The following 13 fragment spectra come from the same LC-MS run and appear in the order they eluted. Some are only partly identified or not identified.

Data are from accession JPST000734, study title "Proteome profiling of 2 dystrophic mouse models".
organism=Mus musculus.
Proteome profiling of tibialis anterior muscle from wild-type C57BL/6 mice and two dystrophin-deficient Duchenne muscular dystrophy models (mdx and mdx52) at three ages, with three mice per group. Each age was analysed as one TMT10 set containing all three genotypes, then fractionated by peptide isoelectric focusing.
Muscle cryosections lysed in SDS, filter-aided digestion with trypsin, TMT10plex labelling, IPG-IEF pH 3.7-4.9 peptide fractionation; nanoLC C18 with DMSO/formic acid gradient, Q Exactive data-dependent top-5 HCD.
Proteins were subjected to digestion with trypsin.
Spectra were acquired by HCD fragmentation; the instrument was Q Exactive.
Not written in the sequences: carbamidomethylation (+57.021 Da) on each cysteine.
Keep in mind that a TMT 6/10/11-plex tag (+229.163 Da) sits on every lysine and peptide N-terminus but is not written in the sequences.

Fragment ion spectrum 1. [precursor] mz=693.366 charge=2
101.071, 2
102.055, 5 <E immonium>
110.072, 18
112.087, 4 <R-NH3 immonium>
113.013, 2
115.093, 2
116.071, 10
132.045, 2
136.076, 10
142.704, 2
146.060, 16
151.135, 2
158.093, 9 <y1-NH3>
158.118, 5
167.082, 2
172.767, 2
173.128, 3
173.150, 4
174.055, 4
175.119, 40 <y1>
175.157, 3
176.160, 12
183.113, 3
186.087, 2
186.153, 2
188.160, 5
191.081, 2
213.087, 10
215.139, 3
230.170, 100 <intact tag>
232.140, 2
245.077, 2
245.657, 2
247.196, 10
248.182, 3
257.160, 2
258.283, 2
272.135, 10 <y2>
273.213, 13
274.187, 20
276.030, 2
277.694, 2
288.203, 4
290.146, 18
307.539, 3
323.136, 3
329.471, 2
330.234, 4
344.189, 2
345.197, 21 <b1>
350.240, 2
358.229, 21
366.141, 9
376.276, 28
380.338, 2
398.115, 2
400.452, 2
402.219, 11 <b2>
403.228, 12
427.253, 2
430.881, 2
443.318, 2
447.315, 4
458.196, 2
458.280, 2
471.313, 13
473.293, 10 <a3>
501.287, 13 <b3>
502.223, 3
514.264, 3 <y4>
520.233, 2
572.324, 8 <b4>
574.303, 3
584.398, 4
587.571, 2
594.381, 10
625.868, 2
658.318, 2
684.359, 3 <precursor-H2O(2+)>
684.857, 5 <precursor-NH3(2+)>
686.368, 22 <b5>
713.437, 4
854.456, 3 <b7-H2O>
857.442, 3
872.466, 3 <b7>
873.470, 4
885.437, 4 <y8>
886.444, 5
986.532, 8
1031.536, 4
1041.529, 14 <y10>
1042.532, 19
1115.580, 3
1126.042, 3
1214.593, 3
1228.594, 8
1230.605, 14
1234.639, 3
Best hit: DGVANVSIED(-h2o)R
Confidence: 55%
Other contenders: DGVANVSIE(-h2o)DR (30%)
Too few site-determining ions to place the modification firmly.

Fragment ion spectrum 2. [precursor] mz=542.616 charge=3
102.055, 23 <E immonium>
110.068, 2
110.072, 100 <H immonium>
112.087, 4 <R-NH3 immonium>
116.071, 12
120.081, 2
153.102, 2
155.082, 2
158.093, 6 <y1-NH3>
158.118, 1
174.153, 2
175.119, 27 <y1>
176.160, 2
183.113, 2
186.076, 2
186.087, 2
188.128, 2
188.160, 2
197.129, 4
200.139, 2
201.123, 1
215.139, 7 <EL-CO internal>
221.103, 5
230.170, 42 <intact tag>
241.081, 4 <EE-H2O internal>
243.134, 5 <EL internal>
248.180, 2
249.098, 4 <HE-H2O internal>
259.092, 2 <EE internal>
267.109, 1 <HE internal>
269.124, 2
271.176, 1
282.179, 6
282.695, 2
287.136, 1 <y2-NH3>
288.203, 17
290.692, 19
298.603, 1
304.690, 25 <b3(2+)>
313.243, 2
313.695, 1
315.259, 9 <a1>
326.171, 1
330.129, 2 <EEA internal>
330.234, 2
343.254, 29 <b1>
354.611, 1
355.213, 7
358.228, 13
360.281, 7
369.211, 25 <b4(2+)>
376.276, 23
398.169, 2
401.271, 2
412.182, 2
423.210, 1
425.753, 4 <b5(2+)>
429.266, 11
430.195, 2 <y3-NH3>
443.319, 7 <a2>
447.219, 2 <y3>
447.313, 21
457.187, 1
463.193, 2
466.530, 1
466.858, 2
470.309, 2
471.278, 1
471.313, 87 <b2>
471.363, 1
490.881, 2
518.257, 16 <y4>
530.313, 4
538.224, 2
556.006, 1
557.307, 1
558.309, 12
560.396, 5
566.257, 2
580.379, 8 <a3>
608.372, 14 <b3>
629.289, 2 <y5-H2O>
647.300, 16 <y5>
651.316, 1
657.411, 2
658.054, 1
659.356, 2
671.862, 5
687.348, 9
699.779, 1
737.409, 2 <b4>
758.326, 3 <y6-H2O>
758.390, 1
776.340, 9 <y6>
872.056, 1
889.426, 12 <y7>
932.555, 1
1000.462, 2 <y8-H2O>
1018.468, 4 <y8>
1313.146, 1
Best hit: IQHELEEAE(me)ER
Confidence: 40%
Other contenders: LQHELEEAE(me)ER (40%); none of these (20%)
Mass alone cannot separate the I and L versions.

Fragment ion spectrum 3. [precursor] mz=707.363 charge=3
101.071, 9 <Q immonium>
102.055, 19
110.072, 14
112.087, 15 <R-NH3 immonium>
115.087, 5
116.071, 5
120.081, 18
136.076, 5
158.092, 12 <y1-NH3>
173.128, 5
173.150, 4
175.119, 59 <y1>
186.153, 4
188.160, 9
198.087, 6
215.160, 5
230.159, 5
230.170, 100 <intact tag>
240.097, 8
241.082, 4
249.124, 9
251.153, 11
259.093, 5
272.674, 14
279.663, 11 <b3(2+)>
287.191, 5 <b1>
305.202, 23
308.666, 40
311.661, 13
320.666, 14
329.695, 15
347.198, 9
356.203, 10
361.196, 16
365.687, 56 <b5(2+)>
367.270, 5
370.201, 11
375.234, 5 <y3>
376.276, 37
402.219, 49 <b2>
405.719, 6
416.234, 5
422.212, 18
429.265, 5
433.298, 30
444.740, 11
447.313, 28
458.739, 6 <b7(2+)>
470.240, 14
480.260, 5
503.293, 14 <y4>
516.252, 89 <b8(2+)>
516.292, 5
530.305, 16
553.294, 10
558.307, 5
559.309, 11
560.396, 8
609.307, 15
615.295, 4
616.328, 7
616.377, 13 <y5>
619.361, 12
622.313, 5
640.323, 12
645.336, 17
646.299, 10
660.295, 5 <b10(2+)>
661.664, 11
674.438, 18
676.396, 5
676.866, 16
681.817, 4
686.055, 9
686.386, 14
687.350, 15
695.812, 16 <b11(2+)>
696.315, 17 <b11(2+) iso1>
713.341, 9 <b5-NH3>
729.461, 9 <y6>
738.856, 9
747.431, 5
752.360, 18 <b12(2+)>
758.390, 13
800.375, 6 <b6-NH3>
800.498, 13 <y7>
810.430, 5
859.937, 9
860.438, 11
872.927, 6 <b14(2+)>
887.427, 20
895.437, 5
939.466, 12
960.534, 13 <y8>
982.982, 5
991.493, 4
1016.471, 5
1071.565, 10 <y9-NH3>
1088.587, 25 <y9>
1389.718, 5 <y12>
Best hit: GN(deam)RGDSVDQCALIQSIR selected as M+1
Confidence: 90%
Other contenders: none in contention
Backbone bonds with an ion: 13 of 16; Order not shown by the fragments: G4-D5, S6-V7, S15-I16

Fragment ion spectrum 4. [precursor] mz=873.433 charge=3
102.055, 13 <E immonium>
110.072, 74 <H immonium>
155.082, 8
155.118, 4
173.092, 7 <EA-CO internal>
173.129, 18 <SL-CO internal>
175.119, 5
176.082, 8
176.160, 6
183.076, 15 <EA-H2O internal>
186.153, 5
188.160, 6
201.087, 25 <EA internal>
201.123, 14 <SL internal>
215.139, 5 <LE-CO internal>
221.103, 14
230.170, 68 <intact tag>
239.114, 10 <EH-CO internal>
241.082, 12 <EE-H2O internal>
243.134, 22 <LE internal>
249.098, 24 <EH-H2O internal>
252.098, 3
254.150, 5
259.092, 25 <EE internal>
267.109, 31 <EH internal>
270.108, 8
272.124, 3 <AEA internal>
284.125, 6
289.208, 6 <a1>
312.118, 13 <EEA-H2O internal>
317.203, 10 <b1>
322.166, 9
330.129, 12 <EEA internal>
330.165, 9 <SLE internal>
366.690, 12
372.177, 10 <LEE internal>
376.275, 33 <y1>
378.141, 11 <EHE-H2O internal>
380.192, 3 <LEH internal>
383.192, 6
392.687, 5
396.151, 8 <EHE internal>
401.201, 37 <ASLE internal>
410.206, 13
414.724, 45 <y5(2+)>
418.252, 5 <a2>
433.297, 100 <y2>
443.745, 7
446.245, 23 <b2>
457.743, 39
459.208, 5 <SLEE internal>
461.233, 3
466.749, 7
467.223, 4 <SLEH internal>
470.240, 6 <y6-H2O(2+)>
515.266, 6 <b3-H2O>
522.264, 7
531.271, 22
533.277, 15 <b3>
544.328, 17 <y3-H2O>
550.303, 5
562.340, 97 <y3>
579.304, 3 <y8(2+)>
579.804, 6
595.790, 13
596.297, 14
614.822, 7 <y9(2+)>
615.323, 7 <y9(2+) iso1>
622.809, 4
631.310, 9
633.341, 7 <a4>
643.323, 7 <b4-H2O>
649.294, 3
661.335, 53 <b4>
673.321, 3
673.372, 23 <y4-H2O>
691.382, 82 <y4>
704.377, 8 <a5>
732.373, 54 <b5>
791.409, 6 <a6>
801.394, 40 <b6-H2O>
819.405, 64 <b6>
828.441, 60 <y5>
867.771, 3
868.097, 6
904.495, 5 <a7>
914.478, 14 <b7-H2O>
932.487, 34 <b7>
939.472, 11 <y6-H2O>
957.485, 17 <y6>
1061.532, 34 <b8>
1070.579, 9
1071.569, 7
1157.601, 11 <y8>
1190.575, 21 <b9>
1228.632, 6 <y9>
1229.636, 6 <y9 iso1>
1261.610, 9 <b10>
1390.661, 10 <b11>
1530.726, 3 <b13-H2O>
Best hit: SESQASLEEAEASLEHEEGK
Confidence: 75%
Other contenders: none of these (25%)

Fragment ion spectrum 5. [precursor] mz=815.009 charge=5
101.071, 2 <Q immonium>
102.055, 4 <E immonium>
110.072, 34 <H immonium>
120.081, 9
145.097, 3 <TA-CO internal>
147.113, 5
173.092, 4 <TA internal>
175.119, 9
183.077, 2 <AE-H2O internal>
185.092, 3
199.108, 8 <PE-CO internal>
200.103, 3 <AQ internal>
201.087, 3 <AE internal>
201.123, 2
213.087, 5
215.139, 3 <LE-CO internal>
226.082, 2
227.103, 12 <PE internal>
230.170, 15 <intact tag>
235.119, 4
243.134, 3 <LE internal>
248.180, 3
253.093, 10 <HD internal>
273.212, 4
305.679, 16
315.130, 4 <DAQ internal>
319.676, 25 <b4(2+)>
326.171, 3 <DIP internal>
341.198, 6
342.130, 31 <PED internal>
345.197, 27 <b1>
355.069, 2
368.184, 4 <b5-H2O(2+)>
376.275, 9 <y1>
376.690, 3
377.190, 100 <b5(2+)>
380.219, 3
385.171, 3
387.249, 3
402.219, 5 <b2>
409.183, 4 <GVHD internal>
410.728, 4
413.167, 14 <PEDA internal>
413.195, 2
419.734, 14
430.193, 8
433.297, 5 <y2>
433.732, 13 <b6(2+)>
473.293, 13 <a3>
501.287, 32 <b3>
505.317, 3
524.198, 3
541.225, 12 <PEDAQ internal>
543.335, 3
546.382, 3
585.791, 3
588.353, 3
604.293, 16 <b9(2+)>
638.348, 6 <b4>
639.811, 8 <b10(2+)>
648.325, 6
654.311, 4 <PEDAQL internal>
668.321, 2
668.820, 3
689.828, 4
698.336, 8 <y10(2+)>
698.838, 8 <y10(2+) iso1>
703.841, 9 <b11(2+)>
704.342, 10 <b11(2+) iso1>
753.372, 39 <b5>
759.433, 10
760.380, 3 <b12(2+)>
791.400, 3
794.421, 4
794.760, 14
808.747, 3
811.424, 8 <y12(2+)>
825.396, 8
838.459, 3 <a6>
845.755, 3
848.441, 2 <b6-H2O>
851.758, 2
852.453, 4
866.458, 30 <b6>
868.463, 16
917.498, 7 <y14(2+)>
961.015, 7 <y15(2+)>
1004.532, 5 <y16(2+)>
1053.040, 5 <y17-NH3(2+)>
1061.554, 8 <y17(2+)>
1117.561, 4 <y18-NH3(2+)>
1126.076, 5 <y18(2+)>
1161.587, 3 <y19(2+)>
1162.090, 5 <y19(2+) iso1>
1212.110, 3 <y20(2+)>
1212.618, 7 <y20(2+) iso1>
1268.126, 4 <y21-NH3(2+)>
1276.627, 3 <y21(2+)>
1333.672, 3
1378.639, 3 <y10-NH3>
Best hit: DGVHDIPEDAQLETAENSSVIIIPECTRAHSGK + an aluminium ion in place of three protons (+23.958 Da) (site open)
Confidence: 90%
Other contenders: none in contention

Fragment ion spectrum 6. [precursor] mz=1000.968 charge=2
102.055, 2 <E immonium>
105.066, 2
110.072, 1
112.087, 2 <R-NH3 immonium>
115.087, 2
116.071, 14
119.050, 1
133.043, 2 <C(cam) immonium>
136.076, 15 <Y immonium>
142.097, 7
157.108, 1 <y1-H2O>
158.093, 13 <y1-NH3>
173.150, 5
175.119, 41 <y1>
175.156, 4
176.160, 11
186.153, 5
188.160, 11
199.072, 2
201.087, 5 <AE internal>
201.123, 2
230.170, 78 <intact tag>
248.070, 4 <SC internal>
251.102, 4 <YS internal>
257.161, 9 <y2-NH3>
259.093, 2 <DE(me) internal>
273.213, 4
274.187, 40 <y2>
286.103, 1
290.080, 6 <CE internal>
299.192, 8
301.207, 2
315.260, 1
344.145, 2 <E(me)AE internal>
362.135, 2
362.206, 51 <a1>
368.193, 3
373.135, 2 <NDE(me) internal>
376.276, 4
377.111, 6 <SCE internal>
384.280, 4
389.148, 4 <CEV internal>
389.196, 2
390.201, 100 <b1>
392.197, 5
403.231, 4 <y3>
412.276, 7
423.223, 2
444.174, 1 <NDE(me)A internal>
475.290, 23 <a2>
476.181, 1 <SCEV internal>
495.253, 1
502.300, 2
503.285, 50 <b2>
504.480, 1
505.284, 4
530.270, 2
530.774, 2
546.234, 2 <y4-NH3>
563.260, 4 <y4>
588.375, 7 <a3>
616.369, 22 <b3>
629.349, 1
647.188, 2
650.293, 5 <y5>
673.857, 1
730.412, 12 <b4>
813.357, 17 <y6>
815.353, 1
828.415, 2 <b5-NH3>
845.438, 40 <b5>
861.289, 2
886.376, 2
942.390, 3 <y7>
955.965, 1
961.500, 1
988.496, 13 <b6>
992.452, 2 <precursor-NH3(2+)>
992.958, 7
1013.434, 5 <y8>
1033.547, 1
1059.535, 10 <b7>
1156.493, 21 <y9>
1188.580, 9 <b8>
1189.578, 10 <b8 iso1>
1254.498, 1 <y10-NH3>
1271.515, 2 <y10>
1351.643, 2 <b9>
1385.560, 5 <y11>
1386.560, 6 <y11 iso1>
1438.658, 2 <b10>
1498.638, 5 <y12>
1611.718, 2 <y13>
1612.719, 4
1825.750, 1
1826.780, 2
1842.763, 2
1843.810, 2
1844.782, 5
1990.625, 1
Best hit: CLLNDE(me)AEYSCEVR
Confidence: 90%
Other contenders: none in contention
Backbone bonds with an ion: 13 of 13; Order not shown by the fragments: none

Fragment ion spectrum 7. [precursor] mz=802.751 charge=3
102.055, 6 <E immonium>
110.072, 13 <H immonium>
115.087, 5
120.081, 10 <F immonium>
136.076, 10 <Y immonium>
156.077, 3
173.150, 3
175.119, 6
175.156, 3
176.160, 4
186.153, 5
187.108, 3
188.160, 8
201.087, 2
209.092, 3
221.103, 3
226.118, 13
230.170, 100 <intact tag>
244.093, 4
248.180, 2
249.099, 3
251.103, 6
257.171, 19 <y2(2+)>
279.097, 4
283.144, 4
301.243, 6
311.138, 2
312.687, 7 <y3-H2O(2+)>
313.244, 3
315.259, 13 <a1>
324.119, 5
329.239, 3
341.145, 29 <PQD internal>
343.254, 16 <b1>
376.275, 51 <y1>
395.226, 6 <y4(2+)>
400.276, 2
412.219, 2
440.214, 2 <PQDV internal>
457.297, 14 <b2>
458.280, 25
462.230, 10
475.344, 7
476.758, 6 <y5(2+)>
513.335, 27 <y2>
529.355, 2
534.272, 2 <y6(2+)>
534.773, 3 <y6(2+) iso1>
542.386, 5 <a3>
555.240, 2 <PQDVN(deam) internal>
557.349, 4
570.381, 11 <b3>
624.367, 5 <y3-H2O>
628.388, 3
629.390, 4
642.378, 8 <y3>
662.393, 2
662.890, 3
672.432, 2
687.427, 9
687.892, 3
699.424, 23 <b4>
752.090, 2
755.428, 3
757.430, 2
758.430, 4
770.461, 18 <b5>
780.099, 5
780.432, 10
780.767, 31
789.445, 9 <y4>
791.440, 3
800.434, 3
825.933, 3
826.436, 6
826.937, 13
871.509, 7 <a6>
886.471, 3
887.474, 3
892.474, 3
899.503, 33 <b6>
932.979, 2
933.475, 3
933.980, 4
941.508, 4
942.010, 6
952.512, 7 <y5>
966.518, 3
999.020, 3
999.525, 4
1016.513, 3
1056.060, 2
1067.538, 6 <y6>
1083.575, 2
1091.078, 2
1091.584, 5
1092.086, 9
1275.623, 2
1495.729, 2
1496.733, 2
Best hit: INLEAEPQDVN(deam)YFEHK selected as M+1
Confidence: 90%
Other contenders: none in contention
Backbone bonds with an ion: 12 of 15; Order not shown by the fragments: P7-V10

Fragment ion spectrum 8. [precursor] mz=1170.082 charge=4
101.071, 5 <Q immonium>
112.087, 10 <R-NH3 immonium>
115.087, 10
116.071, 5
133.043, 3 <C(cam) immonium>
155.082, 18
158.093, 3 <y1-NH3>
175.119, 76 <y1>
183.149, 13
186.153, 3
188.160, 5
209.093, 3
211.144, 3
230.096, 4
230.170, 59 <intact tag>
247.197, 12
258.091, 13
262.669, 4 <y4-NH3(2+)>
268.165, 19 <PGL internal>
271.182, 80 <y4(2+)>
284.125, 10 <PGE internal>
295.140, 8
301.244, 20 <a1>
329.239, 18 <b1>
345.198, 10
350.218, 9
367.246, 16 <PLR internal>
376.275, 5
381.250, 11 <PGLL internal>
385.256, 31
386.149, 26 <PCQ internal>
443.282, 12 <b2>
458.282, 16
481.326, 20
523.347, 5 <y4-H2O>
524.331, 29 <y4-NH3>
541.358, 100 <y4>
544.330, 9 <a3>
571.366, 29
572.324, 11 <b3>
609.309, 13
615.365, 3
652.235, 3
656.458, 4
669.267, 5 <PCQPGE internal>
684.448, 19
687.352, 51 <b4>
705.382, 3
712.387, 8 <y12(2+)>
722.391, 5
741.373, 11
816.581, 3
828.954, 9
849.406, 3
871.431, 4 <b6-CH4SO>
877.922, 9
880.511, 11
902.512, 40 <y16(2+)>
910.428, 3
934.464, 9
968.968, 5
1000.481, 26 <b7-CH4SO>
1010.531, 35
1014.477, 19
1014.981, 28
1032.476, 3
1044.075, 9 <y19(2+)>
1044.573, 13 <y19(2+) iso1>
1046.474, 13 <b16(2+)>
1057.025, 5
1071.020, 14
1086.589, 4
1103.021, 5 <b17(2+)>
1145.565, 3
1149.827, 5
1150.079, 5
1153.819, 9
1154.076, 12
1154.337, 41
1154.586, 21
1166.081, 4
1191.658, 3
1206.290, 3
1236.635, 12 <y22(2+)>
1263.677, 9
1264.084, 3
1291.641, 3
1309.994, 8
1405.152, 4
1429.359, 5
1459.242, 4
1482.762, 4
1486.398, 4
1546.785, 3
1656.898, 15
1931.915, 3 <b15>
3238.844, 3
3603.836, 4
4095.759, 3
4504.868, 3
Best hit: VNEDTM(ox)EPLRDSEGLCIPCQPGEPGLLVGQINQQDPLRR selected as M+1
Confidence: 85%
Other contenders: none of these (15%)
Backbone bonds with an ion: 12 of 38; Order not shown by the fragments: T5-L15, P18-Q20, P21-E23, P24-L27, V28-D35, P36-R38

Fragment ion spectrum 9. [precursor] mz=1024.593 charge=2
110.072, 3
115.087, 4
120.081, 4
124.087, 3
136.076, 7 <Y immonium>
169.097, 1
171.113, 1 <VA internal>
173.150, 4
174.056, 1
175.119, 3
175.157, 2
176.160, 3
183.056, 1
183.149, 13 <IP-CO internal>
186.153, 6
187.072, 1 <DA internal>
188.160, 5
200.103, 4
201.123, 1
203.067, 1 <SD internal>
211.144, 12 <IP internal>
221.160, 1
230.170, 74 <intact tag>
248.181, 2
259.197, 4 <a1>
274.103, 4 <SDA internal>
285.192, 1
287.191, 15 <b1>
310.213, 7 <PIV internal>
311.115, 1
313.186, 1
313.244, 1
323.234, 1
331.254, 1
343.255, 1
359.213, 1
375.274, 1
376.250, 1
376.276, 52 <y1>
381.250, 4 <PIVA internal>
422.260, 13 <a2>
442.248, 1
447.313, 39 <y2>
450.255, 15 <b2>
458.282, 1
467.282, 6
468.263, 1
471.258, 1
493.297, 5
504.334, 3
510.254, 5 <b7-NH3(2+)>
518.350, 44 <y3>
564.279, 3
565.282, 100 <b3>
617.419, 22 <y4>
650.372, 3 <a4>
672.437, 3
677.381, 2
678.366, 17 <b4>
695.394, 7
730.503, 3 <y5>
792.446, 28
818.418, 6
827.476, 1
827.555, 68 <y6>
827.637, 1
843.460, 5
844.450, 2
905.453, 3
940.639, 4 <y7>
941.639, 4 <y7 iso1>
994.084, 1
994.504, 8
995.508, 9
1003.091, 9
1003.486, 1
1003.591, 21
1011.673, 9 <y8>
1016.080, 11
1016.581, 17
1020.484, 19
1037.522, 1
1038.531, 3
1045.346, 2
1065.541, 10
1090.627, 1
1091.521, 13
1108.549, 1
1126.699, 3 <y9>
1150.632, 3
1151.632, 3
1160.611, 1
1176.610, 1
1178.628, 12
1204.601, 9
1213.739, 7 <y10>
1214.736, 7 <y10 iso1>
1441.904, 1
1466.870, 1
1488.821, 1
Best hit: GYDLRSDAIPIVAAK selected as M+1
Confidence: 90%
Other contenders: none in contention
Backbone bonds with an ion: 14 of 14; Order not shown by the fragments: none

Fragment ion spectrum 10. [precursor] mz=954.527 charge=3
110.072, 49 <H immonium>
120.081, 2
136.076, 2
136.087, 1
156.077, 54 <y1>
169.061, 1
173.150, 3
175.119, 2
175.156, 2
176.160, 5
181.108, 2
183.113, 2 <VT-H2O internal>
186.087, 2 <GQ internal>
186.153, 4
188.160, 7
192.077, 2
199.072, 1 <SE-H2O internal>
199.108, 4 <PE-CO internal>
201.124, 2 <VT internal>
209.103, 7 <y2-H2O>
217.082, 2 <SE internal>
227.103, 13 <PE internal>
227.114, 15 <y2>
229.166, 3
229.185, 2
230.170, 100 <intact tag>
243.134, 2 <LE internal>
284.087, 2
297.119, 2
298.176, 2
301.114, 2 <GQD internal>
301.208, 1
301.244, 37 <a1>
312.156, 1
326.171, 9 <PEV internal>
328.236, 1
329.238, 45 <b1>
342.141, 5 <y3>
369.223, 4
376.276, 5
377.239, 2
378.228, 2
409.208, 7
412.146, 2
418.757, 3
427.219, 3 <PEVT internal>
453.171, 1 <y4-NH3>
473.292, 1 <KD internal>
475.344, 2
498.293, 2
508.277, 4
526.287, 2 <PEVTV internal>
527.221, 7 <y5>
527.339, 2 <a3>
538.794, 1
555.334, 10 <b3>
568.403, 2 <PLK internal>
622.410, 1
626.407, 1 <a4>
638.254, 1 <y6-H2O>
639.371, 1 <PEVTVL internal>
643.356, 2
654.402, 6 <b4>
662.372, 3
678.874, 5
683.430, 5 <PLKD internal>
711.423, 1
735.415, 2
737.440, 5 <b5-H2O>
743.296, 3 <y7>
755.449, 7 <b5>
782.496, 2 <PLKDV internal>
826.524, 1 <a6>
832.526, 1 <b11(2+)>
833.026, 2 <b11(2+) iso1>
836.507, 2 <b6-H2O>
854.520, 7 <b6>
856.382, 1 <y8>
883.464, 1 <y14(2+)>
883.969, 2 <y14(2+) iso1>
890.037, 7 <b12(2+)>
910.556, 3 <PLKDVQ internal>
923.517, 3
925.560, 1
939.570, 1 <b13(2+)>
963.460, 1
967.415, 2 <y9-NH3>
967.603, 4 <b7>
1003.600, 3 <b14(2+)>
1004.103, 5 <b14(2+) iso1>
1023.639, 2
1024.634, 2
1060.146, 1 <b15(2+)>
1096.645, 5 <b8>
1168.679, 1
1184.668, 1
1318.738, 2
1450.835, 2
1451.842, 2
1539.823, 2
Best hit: VPEVTVLEPLKDVQLSEGQDAH
Confidence: 99%
Other contenders: none in contention
Backbone bonds with an ion: 16 of 21; Order not shown by the fragments: P2-E3, P9-K11, S16-E17, G18-Q19

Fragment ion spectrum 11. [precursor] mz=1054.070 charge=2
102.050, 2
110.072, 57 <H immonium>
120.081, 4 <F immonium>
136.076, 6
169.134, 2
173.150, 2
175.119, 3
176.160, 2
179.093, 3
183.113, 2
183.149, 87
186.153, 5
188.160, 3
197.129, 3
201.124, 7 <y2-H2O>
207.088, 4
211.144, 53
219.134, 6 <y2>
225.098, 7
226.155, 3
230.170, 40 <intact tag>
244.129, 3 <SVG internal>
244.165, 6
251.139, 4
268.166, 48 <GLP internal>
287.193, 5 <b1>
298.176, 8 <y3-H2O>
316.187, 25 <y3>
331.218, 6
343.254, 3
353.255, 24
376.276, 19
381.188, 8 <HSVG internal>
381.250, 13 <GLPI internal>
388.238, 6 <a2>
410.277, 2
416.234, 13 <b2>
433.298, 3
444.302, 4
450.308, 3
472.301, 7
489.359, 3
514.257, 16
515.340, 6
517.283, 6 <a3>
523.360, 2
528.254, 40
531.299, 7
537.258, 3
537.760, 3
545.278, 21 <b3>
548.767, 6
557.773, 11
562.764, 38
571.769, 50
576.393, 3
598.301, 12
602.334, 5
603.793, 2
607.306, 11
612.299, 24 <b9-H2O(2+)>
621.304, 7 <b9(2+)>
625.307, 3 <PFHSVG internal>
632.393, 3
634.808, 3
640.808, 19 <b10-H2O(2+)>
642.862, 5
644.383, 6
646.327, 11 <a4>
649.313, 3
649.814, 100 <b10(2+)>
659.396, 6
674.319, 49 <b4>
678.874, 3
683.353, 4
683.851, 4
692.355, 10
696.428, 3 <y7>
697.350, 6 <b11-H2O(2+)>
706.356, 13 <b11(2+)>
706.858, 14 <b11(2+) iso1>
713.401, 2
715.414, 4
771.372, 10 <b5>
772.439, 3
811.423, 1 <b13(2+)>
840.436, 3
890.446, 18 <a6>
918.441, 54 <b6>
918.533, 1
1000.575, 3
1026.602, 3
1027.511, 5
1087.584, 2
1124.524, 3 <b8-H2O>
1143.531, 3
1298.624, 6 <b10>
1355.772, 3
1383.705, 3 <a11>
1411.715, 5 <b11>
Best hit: GEEEPFHSVGLPIGLPLS
Confidence: 99%
Other contenders: none in contention
Backbone bonds with an ion: 12 of 17; Order not shown by the fragments: H7-V9, P12-I13, G14-L15, L17-S18

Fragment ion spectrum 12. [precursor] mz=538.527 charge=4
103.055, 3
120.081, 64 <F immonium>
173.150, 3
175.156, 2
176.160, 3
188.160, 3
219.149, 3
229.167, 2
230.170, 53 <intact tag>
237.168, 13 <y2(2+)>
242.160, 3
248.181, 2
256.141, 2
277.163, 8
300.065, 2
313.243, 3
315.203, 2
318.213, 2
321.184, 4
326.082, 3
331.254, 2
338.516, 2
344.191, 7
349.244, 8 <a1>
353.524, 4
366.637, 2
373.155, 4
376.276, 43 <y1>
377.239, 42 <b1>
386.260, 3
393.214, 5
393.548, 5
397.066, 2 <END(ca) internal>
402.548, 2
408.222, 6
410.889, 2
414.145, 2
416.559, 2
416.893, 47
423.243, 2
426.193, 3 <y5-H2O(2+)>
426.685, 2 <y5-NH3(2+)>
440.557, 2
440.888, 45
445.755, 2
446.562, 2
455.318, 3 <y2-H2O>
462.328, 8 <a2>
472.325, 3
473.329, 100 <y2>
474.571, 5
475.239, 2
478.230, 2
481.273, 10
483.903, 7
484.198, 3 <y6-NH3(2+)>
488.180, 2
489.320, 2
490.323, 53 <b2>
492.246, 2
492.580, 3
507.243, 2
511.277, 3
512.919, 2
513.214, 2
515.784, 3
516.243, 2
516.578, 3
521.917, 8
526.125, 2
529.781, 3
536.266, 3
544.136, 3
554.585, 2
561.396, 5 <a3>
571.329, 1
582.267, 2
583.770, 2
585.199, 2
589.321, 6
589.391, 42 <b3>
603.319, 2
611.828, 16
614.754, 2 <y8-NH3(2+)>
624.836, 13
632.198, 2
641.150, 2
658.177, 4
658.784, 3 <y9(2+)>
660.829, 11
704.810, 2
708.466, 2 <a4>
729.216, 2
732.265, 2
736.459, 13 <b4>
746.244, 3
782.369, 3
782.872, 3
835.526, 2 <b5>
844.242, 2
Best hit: FLVFVANFDENDPK with a calcium ion in place of two protons (+37.947 Da); the site is not settled
Confidence: 90%
Other contenders: none in contention

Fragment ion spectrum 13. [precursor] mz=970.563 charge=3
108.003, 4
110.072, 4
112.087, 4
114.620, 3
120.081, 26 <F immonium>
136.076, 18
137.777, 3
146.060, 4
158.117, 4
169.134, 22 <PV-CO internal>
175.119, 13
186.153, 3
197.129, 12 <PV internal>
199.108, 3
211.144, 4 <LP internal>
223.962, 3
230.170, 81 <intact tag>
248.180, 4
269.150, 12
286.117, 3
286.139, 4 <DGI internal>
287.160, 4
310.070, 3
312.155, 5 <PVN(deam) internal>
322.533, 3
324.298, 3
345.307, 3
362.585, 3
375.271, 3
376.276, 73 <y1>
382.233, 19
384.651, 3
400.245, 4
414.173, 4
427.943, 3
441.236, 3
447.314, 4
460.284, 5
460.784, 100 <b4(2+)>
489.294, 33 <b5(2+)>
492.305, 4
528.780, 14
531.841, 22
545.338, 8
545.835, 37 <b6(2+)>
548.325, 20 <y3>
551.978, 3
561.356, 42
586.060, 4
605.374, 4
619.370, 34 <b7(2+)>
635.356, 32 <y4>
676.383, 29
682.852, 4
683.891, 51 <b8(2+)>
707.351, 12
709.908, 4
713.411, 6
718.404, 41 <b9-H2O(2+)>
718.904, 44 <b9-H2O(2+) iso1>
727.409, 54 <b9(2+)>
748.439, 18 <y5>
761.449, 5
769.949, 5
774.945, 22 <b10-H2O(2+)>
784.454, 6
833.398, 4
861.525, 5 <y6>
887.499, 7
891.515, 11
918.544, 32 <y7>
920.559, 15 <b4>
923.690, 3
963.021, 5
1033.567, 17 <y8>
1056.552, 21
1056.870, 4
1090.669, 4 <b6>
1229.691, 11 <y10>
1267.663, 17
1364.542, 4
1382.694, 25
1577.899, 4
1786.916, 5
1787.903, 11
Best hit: AKFDGIFESLLPVN(deam)GLLSGDK selected as M+1
Confidence: 90%
Other contenders: none in contention
Backbone bonds with an ion: 14 of 20; Order not shown by the fragments: A1-D4, P12-V13, G19-D20